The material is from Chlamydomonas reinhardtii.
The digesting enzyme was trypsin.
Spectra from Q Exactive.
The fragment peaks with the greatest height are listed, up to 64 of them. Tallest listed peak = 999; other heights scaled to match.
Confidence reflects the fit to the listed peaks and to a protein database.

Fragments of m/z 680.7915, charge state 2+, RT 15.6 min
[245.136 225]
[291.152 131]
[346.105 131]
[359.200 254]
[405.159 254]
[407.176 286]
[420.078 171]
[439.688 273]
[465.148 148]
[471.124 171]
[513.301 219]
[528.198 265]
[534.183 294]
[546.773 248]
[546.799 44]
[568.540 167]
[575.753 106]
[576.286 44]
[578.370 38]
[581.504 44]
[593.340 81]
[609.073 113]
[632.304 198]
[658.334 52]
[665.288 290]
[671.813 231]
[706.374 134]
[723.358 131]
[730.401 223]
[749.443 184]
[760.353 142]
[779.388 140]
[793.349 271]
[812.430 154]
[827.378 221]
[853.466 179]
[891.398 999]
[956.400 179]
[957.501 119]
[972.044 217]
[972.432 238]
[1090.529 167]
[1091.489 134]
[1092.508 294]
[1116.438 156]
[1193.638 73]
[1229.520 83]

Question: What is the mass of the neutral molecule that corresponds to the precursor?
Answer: First m/z − 1.00728, then × 2: 1359.568 Da.

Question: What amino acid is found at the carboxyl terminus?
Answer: Lysine (K).

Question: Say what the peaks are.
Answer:
  665.288 y5
  793.349 y6
  956.400 y7
  1116.438 y8
  1229.520 y9
  405.159 b3

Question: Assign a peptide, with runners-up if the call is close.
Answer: MLC(+57.02)YQC(+57.02)EQTK, probability 0.99

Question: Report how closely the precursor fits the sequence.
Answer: The calculated m/z is 680.7883, so the error is +4.6 ppm.

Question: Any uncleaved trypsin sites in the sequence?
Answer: None were missed.

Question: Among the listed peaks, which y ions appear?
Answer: y5, y6, y7, y8 and y9.

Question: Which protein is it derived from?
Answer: Uncharacterized protein (CHLRE_09g393543v5, A8J091), residues 78 to 87; it is shared, with other genes numbering 1.